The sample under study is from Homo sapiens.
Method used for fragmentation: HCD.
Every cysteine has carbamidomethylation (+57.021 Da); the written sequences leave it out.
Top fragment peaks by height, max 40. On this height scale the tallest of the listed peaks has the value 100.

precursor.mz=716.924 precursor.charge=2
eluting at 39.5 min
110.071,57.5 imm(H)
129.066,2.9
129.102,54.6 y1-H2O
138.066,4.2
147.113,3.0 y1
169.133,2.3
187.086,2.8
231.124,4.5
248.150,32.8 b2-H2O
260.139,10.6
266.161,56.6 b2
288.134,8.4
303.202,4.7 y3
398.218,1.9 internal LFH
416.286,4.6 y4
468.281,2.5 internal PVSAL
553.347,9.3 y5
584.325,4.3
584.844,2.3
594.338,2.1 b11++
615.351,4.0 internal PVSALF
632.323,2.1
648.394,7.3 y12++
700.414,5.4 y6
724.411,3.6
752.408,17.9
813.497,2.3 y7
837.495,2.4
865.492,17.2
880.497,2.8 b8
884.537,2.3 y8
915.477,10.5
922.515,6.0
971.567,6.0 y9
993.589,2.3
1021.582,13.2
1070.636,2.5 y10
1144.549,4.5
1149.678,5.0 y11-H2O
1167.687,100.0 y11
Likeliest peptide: HKPVSALFHIGVK, probability 0.99
Chemical formula: C68H109N19O15
Share of listed intensity explained: 75%
Taxon: Homo sapiens